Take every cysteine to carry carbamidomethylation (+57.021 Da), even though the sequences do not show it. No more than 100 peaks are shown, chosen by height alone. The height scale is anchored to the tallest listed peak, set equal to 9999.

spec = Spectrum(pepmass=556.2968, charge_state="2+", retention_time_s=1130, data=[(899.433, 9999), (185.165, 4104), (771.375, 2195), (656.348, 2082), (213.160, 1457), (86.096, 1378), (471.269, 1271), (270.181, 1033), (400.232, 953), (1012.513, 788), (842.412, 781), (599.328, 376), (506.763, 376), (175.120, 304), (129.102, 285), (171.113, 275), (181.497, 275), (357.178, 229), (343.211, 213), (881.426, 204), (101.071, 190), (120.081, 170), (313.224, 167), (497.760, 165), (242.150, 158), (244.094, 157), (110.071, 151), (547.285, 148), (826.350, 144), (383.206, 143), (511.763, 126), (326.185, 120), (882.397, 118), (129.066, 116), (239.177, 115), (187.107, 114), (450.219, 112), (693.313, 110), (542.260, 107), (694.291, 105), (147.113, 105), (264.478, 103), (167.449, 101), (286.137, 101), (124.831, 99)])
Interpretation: VLGADGQAGPAR (confidence 0.99)
Formula: C46H78N16O16
Precursor mass error: +0.8 ppm
Explained intensity: 92%
Bonds covered: 10 of 11
Protein: Acyltransferase domain-containing protein (TGME49_223910, A0A125YL01)
Measured neutral mass: 1110.579 Da
Order not shown by the fragments: P10-A11
Peaks accounted for: 86.096 is immonium L/I, 101.071 is immonium Q, 129.066 is internal GA, 171.113 is internal LG, 175.120 is y(1), 185.165 is a(2), 213.160 is b(2), 242.150 is internal LGA, 244.094 is internal GAD, 270.181 is b(3), 326.185 is y(3)-NH3, 343.211 is y(3), 357.178 is internal LGAD, 383.206 is y(4)-NH3, 400.232 is y(4), 450.219 is y(10)++, 471.269 is y(5), 497.760 is y(11)-H2O++, 506.763 is y(11)++, 547.285 is precursor-H2O++, 599.328 is y(6), 656.348 is y(7), 771.375 is y(8), 842.412 is y(9), 881.426 is y(10)-H2O, 899.433 is y(10), 1012.513 is y(11)

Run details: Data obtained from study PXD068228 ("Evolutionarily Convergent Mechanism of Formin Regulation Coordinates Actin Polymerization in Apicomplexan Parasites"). Sample origin: Toxoplasma gondii ME49. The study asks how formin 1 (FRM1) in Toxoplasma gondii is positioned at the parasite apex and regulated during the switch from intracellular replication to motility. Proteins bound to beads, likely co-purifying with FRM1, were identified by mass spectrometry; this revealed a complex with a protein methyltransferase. The protease used was trypsin. Spectra were acquired on Orbitrap Eclipse.